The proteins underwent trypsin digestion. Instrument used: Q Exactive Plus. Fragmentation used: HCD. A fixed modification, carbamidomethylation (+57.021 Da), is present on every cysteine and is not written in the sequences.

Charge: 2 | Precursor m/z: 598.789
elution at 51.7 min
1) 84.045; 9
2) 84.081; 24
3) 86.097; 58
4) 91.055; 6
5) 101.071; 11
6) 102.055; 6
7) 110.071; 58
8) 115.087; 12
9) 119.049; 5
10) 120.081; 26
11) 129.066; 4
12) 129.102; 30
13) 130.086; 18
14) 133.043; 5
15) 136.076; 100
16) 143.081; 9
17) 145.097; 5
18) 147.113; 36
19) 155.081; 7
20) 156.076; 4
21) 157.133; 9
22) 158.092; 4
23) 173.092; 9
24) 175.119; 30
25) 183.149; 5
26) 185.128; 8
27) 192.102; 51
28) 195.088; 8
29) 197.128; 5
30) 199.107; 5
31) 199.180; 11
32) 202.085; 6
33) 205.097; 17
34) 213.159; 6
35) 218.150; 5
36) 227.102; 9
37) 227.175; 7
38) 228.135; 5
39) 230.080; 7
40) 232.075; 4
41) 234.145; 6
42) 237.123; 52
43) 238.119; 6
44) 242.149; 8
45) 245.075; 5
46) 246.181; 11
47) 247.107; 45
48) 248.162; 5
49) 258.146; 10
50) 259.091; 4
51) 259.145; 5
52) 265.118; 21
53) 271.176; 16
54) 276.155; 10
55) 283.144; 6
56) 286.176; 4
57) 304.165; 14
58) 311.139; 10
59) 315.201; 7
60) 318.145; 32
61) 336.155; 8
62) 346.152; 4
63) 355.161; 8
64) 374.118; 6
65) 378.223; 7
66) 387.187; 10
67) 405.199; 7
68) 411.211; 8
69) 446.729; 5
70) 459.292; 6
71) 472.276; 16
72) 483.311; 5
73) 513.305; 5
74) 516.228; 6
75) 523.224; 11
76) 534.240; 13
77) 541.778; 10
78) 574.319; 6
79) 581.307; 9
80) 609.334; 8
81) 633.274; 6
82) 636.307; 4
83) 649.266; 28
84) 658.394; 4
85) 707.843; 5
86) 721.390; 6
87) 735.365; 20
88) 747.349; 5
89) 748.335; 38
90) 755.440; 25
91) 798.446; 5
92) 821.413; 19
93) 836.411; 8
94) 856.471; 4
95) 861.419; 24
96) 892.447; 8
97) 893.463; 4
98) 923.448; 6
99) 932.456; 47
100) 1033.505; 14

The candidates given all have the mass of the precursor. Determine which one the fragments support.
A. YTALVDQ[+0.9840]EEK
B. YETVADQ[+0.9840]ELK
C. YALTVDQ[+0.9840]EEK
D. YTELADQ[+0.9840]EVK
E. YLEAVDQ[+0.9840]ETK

The answer is A. Ion matches (b and y): 11 for A, 2 for B, 7 for C, 5 for D and 4 for E.

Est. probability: 99%
Peak labels: immonium E-H2O = 84.045, immonium K-NH3 = 84.081, immonium L/I = 86.097, immonium E = 102.055, y1-H2O = 129.102, y1-NH3 = 130.086, immonium Y = 136.076, internal TA-CO = 145.097, y1 = 147.113, internal TA-H2O = 155.081, internal AL-CO = 157.133, internal TA = 173.092, internal AL = 185.128, internal LV = 213.159, a2 = 237.123, internal DQ[+0.9840] = 245.075, b2-H2O = 247.107, y2-H2O = 258.146, internal Q[+0.9840]E = 259.091, b2 = 265.118, y2 = 276.155, internal TAL = 286.176, b3-H2O = 318.145, b3 = 336.155, internal DQ[+0.9840]E = 374.118, y3-H2O = 387.187, y3 = 405.199, y4-H2O = 516.228, y4 = 534.240, y5 = 649.266, y6 = 748.335, y7 = 861.419, y8 = 932.456, y9 = 1033.505